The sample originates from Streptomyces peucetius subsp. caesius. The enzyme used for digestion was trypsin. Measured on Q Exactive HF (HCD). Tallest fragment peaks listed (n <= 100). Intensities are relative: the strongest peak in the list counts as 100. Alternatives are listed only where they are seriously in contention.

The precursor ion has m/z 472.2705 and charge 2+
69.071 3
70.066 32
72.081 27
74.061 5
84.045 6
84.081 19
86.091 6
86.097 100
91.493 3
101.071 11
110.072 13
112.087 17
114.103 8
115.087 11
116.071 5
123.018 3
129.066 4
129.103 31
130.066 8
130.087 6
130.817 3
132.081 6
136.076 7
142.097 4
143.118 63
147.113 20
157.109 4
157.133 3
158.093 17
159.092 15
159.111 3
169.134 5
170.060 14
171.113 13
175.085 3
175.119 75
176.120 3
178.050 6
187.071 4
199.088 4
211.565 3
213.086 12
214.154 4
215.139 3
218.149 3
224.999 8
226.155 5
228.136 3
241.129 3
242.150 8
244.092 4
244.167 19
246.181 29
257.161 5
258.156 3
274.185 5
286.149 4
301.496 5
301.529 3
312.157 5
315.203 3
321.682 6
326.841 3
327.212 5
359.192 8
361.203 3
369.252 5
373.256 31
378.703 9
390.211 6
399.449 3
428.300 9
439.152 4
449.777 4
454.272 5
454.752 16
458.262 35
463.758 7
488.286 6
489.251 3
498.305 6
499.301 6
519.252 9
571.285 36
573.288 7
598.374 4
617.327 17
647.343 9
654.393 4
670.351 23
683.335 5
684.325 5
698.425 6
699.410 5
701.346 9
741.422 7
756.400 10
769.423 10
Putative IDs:
- GLREDVVR: 99%
Mods: none
Molecular formula: C39H70N14O13
Theoretical neutral mass: 942.5247 Da
Order taken from the database: G1-L2
Peak annotations: y1 = 175.12, y2 = 274.19, y3 = 373.26, y4 = 488.29, y5 = 617.33, b2 = 171.11, b3 = 327.21, b5 = 571.29, b5^2 = 286.15, b6 = 670.35, b7 = 769.42, y1-H2O = 157.11, y1-NH3 = 158.09, y2-NH3 = 257.16, y6-NH3 = 756.40, y6-NH3^2 = 378.70, a2 = 143.12, a7 = 741.42, precursor-NH3^2 = 463.76, imm. V = 72.08, imm. E-H2O = 84.05, imm. L/I = 86.10, imm. R-NH3 = 112.09